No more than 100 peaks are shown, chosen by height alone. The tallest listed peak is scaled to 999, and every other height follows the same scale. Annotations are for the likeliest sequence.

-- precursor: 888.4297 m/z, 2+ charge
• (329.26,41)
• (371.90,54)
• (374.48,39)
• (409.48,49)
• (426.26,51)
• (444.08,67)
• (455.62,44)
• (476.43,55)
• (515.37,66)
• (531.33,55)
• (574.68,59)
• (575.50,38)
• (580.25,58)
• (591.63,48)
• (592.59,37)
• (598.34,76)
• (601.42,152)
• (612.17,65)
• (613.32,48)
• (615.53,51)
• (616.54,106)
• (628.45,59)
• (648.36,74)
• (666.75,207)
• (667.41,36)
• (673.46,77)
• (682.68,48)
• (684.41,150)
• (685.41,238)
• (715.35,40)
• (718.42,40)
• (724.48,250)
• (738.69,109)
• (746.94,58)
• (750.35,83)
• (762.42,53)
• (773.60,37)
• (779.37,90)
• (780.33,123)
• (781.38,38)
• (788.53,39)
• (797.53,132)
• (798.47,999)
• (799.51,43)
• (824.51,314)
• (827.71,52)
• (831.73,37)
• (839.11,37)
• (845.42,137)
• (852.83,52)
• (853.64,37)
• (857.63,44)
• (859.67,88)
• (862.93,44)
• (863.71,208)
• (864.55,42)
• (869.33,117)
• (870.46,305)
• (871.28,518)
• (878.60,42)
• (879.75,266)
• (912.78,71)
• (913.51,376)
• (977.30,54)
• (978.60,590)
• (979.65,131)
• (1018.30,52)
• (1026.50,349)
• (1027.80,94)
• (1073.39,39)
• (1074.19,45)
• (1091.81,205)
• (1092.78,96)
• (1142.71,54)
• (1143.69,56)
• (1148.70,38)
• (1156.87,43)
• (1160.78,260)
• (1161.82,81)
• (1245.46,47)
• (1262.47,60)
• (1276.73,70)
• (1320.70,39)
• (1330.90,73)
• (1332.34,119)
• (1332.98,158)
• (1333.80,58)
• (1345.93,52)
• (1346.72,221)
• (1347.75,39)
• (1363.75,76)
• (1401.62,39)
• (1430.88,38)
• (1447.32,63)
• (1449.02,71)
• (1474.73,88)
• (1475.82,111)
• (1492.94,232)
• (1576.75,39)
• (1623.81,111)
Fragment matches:
y5: 628.45
y6 +G: 685.41
y7 +I: 798.47
y8 +D: 913.51
y9 +L: 1026.50
y10 +K[Label:13C(6)]: 1160.78
y12 +GD: 1332.98
y13(2+) +D: 724.48
y14 +E: 1576.75
y15(2+) +A: 824.51
b4: 329.26
b7 +DGD: 616.54
b8 +K[Label:13C(6)]: 750.35
b9 +L: 863.71
b10 +D: 978.60
b11 +I: 1091.81
b12 +G: 1148.70
b14 +NT: 1363.75
b15 +E: 1492.94
b16 +M: 1623.81
y10-H2O: 1142.71
y10-NH3: 1143.69
y13-NH3: 1430.88
b5-H2O: 426.26
b7-H2O: 598.34
b9-H2O: 845.42
b14-NH3: 1346.72
b15-H2O: 1474.73
b15-NH3: 1475.82
parent-H2O(2+): 879.75
y7 M+1: 799.51
b9 M+1: 864.55
b10 M+1: 979.65
b11 M+1: 1092.78
y10 M+1: 1161.82
y12 M+1: 1333.80
b14-NH3 M+1: 1347.75
First choice: GAAEDGDK[Label:13C(6)]LDIGNTEMK[Label:13C(6)]
Confidence: 99%
Chemical formula: C59[13C]12H118N20O30S
Intensity explained: 57%
Cleavages seen: 13 of 16
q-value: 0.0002
Observed mass: 1774.845 Da

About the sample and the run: The origin of the sample is Mus musculus. The study asks which proteins are induced by TGFβ in the mouse pituitary cell line TtT/GF, which has folliculostellate and pericyte-like properties. SILAC was used: vehicle-treated cells in light medium were mixed with heavy-labelled cells treated with TGFβ or with the TGFβ receptor I inhibitor SB431542, in three experiments, with fractionated samples measured twice. The sample: strain: TtT/GF; material: cultured cells; silac mix: vehicle (light) and TGFβ (heavy); fraction: fraction 2. Proteins were digested with trypsin. These spectra were measured on LTQ Orbitrap. The fragment scans are low resolution (about ±0.5 m/z).